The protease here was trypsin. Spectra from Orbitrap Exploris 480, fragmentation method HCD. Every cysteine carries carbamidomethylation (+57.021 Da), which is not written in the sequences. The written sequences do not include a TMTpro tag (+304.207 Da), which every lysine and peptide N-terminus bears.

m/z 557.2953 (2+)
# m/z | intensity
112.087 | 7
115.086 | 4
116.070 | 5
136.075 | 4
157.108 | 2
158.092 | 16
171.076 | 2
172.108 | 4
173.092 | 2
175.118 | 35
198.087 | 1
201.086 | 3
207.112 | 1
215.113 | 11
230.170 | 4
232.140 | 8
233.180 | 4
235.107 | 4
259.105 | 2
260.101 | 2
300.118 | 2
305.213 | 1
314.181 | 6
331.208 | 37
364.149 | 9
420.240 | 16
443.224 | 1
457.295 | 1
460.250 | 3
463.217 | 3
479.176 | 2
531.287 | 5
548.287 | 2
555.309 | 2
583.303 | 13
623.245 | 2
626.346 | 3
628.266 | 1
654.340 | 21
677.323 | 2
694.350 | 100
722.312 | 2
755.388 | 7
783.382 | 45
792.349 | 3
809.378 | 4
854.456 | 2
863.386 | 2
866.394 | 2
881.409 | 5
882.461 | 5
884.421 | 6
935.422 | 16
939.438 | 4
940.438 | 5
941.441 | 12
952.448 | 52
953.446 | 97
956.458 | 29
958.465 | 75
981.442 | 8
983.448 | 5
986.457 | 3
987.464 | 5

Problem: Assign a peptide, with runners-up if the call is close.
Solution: DYAEVGR - very strong

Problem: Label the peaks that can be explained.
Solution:
  694.350 y(6)
  783.382 b(4)
  331.208 y(3)
  175.118 y(1)
  654.340 b(3)
  158.092 y(1)-NH3
  420.240 b(1)
  583.303 b(2)
  215.113 y(2)-NH3
  364.149 int YAE
  232.140 y(2)
  755.388 a(4)
  112.087 imm R-NH3
  314.181 y(3)-NH3
  531.287 y(5)
  136.075 imm Y
  235.107 int YA
  626.346 a(3)
  201.086 int AE
  460.250 y(4)
  463.217 int YAEV
  157.108 y(1)-H2O
  677.323 y(6)-NH3
  555.309 a(2)
  173.092 int AE-CO
  548.287 prec-H2O++
  305.213 whole tag
  443.224 y(4)-NH3
  207.112 int YA-CO

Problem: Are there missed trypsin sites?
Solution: Count: 0.